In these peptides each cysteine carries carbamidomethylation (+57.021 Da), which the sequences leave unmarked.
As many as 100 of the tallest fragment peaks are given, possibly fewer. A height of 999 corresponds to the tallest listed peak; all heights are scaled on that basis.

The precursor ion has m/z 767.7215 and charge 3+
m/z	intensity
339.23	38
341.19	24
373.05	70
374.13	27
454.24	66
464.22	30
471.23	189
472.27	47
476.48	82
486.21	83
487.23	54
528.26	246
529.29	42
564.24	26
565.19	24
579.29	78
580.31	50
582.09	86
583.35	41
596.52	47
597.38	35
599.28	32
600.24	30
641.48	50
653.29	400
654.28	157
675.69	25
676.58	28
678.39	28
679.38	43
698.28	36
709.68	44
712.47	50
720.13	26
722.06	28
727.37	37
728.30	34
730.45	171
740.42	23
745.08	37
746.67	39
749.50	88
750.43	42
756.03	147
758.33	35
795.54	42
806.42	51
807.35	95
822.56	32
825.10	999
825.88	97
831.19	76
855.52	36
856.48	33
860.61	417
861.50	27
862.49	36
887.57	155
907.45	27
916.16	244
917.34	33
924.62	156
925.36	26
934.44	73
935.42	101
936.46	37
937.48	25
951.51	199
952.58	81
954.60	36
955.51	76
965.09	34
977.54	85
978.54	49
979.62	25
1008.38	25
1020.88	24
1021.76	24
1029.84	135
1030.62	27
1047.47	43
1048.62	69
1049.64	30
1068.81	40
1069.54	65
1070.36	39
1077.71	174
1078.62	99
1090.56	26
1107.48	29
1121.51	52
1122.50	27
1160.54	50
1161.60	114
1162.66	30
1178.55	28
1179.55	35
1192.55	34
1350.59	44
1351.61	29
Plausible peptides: {"(+42.01)-SNPIQAPDGGQGWPAAALGPAQR": "99%"}
Modified residues: acetylation on the N-terminus; Calculated mass: 2300.1298 Da; Bond coverage: 10 of 22; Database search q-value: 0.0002; Protein match: Glycerol-3-phosphate dehydrogenase 2 (glpD2, P9WN79); Residues: 2-24; Precursor neutral mass: 2300.143 Da
Fragment matches: 341.19: b3; 471.23: y4; 472.27: y4 13C; 476.48: y10++; 528.26: y5; 529.29: y5 13C; 564.24: b5-H2O; 653.29: b6; 654.28: b6 13C; 712.47: y7; 825.10: y17++; 860.61: y18++; 887.57: b18++; 916.16: b19++; 924.62: y19++; 934.44: y10-NH3; 951.51: y10; 952.58: y10 13C; 1029.84: y21++; 1077.71: y22-H2O++; 1107.48: b11; 1350.59: b13; 1351.61: b13 13C

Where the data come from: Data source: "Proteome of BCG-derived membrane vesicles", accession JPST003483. Species: Mycobacterium tuberculosis variant bovis BCG. Conditions of this sample: strain: BCG; material: membrane vesicles; extract: SDS-PAGE in-gel tryptic digest. Protein cleavage by trypsin. MS instrument: LTQ Orbitrap Velos Pro. Low-resolution MS/MS; allow 0.5 m/z on fragment masses.